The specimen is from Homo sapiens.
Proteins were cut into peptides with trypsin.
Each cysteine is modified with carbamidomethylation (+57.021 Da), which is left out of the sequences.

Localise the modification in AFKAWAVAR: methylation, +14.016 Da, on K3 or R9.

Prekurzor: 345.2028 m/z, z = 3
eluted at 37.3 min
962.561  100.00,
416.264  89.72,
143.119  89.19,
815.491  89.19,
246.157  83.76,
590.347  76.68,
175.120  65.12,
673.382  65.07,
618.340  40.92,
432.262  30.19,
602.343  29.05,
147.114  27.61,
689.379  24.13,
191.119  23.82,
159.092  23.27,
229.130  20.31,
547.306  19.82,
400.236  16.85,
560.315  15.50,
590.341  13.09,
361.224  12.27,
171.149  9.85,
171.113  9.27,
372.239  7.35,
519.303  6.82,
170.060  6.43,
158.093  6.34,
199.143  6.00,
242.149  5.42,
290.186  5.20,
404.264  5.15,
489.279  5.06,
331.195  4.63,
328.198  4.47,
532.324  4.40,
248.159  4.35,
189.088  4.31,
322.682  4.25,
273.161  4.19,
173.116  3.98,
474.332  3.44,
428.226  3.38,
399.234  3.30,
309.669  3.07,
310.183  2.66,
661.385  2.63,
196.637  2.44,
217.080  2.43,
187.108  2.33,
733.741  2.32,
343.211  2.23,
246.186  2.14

The modification sits at K3, so the peptide is AFK[Methyl]AWAVAR. Ion evidence (y1 at 175.120, y2 at 246.157 and y4 at 416.264) fits K3, not R9.

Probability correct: 90%
Interpreted peaks:
143.119,int AV-CO
158.093,y1-NH3
159.092,immonium W
171.113,int AV
173.116,y3²⁺
175.120,y1
191.119,a2
229.130,y2-NH3
242.149,int AVA
246.157,y2
290.186,int FK[Methyl]
328.198,y3-NH3
343.211,b3-H2O
361.224,b3
399.234,y4-NH3
400.236,int K[Methyl]AW
404.264,a4
416.264,y4
432.262,b4
547.306,int FK[Methyl]AW
590.347,a5
602.343,y5
618.340,b5
661.385,a6
673.382,y6
689.379,b6
815.491,y7
962.561,y8